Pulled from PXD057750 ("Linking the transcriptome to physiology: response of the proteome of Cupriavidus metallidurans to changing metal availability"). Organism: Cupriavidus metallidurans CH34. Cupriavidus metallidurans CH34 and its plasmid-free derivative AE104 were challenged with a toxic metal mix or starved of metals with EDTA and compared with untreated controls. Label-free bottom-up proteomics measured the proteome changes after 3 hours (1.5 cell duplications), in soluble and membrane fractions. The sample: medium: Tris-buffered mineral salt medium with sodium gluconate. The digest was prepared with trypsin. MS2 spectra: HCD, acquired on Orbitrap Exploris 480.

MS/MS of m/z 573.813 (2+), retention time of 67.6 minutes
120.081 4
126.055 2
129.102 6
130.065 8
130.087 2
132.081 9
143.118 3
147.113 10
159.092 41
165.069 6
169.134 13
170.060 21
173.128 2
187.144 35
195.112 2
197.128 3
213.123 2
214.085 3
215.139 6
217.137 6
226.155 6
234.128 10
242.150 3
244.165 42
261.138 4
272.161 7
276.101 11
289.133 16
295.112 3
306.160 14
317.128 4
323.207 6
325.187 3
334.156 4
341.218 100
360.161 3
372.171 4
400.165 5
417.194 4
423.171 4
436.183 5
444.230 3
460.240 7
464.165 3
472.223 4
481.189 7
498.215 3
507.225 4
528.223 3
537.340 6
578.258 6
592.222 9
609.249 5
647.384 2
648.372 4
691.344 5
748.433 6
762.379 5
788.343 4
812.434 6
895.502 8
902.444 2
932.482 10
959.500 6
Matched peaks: y1 +K (147.113); y3 +C(+57.02)E (436.183); y4 +A (507.225); y5 +A (578.258); y6 +L (691.344); y7 +A (762.379); y9 +GL (932.482); b2 +TI (215.139); b3 +G (272.161); y1-H2O (129.102); y1-NH3 (130.087); b2-H2O (197.128); a2 (187.144); a3 (244.165); int GLA (242.150)
Peptide call: TIGLALAAC(+57.02)EK - 99%
Molecular formula: C49H87N13O16S
Calculated monoisotopic mass: 1145.6114 Da
Intensity explained: 27%
Bond coverage: 8 of 10
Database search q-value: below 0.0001
Protein match: Glutathione s-transferase protein (gstN, Q1LK62)
Protein positions: 92-102
Taxon: Cupriavidus metallidurans
Observed mass: 1145.611 Da
Order not fixed by the main ion series: T1-I2, C9-E10
Looks chimeric with: WFM(+15.99)QPVPPK (2+), giving b2 (334.156); y3 (341.218); b3 (481.189); y5 (537.340); b4 (609.249); y7 (812.434); y8 (959.500)